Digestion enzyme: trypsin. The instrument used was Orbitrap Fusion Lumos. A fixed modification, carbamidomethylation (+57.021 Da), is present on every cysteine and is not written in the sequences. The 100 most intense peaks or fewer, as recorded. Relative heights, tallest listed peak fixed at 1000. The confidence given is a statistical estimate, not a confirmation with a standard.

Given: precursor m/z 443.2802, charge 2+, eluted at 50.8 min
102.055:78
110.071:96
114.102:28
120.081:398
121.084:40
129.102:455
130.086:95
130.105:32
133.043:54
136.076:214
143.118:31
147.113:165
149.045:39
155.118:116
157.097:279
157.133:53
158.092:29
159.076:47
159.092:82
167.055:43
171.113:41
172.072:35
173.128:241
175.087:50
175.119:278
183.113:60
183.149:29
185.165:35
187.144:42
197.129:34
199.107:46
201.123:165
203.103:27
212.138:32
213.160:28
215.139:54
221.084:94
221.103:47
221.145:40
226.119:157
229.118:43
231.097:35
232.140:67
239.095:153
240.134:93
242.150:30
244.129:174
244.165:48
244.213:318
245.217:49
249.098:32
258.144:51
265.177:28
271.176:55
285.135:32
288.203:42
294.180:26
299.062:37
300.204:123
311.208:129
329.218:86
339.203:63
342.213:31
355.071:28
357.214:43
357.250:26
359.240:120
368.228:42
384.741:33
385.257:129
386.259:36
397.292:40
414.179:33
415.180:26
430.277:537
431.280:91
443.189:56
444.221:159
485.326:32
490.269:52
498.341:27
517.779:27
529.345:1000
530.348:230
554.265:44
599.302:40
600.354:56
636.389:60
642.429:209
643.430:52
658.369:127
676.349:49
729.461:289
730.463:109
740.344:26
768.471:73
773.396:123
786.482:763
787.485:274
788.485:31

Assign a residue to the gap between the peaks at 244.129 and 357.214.
For a gap of 113.085, the match is leucine or isoleucine (L/I), with residue mass 113.084.

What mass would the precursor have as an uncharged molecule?
A neutral mass of 884.546 Da follows from (m/z − 1.00728) × 2.

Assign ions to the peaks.
y1 +R (175.12), y2 +I (288.20), y3 +A (359.24), y4 +A (430.28), y5 +V (529.35), y5++ (265.18), y6 +I (642.43), y7 +S (729.46), y8 +G (786.48), b2 +VG (157.10), b3 +S (244.13), b4 +I (357.21), y1-NH3 (158.09), y2-NH3 (271.18), y3-NH3 (342.21), y8-H2O (768.47), y8-H2O++ (384.74), b3-H2O (226.12), b4-H2O (339.20), a2 (129.10), a4 (329.22), int(VA-CO) (143.12), int(VA) (171.11), int(SI-CO) (173.13), int(SI-H2O) (183.11), int(IV-CO) (185.17), int(SI) (201.12), int(IV) (213.16), int(GSI-H2O) (240.13), int(VAA) (242.15), int(GSI) (258.14), a2 iso1 (130.11), y4 iso1 (431.28), y5 iso1 (530.35), y6 iso1 (643.43), y7 iso1 (730.46), y8 iso1 (787.49), y8 iso2 (788.49)

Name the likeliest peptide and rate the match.
VGSIVAAIR, probability 99%